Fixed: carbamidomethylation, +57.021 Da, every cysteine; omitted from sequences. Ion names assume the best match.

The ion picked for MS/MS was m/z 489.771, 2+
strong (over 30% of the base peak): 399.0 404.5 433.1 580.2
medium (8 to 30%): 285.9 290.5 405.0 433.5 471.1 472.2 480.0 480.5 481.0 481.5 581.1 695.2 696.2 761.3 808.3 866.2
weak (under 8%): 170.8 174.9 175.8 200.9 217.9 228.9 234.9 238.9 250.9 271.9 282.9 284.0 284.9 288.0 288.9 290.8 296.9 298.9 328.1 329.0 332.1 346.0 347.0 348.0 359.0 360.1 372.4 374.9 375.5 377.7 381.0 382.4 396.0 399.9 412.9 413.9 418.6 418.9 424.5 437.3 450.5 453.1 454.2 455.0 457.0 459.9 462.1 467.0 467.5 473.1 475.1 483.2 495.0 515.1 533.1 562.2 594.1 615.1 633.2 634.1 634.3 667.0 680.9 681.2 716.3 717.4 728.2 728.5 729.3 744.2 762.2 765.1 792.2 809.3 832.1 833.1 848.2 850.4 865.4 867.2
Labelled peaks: 217.9 = y2 +AK; 346.0 = y3 +Q; 483.2 = y4 +H; 580.2 = y5 +P; 290.5 = y5++; 695.2 = y6 +D; 808.3 = y7 +L; 404.5 = y7++; 865.4 = y8 +G; 433.1 = y8++; 284.0 = b3 +LGL; 399.0 = b4 +D; 633.2 = b6 +PH; 761.3 = b7 +Q; 328.1 = y3-H2O; 329.0 = y3-NH3; 744.2 = b7-NH3; 481.0 = precursor-H2O++; 399.9 = b4 13C; 581.1 = y5 13C; 634.1 = b6 13C; 696.2 = y6 13C; 809.3 = y7 13C
Candidates, best first: {"LGLDPHQAK": "confident"}
Molecular formula: C43H71N13O13
Explained intensity: 55%
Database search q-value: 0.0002
Observed mass: 977.527 Da
Residues the ladder does not order: A8-K9

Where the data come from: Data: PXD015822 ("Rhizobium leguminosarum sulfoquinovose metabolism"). The sample derives from Rhizobium cf. leguminosarum. Conditions of this sample: material: whole cell lysate; treatment: sulfoquinovose. Peptides were produced with trypsin as the protease. Peptides were fragmented with CID and the spectra were recorded on LTQ Orbitrap Elite. Fragment masses are of low resolution, good to about 0.5 m/z.